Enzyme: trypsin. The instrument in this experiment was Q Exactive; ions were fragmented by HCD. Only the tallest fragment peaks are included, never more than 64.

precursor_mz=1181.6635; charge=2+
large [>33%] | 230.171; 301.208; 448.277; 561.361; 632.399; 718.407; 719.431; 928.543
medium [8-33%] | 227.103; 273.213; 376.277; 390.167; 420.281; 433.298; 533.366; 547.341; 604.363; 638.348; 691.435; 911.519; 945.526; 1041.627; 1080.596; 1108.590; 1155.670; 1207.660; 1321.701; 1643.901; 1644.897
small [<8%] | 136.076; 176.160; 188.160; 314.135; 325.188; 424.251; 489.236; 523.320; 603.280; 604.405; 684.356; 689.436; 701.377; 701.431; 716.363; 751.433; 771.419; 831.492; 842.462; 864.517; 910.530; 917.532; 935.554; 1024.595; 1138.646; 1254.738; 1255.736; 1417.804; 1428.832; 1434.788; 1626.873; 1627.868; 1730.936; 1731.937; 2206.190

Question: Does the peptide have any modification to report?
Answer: Yes, record a TMT 6/10/11-plex tag on the N-terminus and a TMT 6/10/11-plex tag on K18.

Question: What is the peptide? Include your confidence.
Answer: (+229.16)-AFLASPEYVNLPINGNGK(+229.16) (prob. 99%)

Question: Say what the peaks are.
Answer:
y7	928.543
b2	448.277
b3	561.361
b4	632.399
tag ion	230.171
b5	719.431
b1	301.208
y5	718.407
y4	604.363
y2	433.298
a1	273.213
y7-NH3	911.519
a2	420.281
b7	945.526
a3	533.366
b10	1321.701
a5	691.435
b8	1108.590
y1	376.277
y9	1155.670
y8	1041.627
b9	1207.660
y13 M+1	1644.897
a8	1080.596
int. PEY	390.167
int. PE	227.103
y3	547.341
y13	1643.901
a4	604.405
b11	1434.788
y9-NH3	1138.646
y10 M+1	1255.736
y5-NH3	701.377
int. PEYVN	603.280
y10	1254.738
y14 M+1	1731.937
y6	831.492
y13-NH3 M+1	1627.868
int. PEYVNL	716.363
int. NLP	325.188
y14	1730.936
int. PEYV	489.236
y13-NH3	1626.873
imm Y	136.076
y11	1417.804
y8-NH3	1024.595
a7	917.532
int. SPE	314.135

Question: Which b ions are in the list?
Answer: b1, b2, b3, b4, b5, b7, b8, b9, b10 and b11.